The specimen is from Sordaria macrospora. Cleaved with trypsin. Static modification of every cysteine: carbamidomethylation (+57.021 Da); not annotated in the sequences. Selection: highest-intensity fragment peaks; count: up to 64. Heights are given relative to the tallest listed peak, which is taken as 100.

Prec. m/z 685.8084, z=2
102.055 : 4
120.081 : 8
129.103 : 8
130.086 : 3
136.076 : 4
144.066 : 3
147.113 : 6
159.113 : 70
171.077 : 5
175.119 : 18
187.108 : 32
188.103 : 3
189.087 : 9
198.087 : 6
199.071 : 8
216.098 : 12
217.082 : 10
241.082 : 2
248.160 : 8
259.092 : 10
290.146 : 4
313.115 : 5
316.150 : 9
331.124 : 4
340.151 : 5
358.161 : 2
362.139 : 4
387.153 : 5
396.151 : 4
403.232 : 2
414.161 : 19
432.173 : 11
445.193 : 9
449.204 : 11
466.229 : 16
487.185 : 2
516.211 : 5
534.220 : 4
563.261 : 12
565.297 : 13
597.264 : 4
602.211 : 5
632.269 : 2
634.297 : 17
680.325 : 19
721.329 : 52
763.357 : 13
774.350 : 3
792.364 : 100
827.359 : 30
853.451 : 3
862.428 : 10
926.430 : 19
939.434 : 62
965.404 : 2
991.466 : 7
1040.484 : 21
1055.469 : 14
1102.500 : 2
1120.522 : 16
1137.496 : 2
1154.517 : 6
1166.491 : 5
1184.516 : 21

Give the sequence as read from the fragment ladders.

Precursor record: m/z 685.8084 | charge 2+ | neutral mass 1369.602 Da.

y-ion ladder, read starting at the C-terminus, from H2O plus a proton (19.018):
y1 175.119: +156.101 = R
y2 290.146: +115.027 = D
y3 403.232: +113.086 = L/I
y4 563.261: +160.029 = C(+57.02)
y5 634.297: +71.036 = A
y6 721.329: +87.032 = S
y7 792.364: +71.035 = A
y8 939.434: +147.070 = F
y9 1040.484: +101.050 = T
y10 1154.517: +114.033 = N
From the final y ion to the full peptide (MH+): 216.09 = a gap that may be D + T, or E + S (this step gives no order)

b series from the N-terminal end, starting value H+ (1.007):
b2 217.082: +216.075 = a gap that may be D + T, or E + S (this step gives no order)
b3 331.124: +114.042 = N
b4 432.173: +101.049 = T

These singly charged ions give only part of the sequence: <gap 216.075>NTFASACLDR. Any L could be I.

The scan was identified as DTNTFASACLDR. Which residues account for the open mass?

216.075: DT, 216.075 by calculation
Calculated mass 1369.593 Da; observed 1369.602 Da.

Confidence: probable, 90%
Fragment assignments: 120.081: imm(F) | 175.119: y1 | 188.103: int(TN-28) | 189.087: a2 | 198.087: int(TN-18) | 199.071: b2-18 | 216.098: int(TN) | 217.082: b2 | 290.146: y2 | 313.115: b3-18 | 331.124: b3 | 403.232: y3 | 414.161: b4-18 | 432.173: b4 | 563.261: y4 | 632.269: b6-18 | 634.297: y5 | 721.329: y6 | 774.350: y7-18 | 792.364: y7 | 939.434: y8 | 1040.484: y9 | 1137.496: y10-17 | 1154.517: y10